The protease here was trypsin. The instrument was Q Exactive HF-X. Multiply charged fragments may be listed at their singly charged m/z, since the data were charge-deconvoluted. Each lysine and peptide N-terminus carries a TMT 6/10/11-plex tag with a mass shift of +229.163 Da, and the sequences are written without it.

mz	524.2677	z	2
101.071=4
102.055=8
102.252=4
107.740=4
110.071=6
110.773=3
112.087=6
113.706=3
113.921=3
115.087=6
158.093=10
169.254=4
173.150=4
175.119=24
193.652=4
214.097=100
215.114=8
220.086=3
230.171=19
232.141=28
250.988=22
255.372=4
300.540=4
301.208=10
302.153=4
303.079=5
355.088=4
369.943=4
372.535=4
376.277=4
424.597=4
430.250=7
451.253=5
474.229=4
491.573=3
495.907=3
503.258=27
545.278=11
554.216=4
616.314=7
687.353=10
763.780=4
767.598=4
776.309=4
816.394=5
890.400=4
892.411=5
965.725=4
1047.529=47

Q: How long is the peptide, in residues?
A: Its length is 8 residues.

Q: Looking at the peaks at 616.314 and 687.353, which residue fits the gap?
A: For a gap of 71.039, the match is alanine (A), with residue mass 71.037.

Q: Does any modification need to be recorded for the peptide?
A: Nope.

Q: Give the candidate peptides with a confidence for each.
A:
1. AEDAAEGR (confidence 99%)

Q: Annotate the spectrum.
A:
1047.529 → precursor
232.141 → y2
503.258 → y5
175.119 → y1
230.171 → whole tag
545.278 → b3
158.093 → y1-NH3
687.353 → b5
301.208 → b1
102.055 → Imm-E
215.114 → y2-NH3
616.314 → b4
430.250 → b2
112.087 → Imm-R-NH3
816.394 → b6

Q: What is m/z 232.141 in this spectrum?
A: Assignment for m/z 232.141: y2, i.e. the last 2 residues (GR), charge 1+.

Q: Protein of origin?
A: Mannosyl-oligosaccharide 1,2-alpha-mannosidase IA (MAN1A1, P33908), residues 94 to 101.

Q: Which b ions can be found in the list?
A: b1, b2, b3, b4, b5 and b6.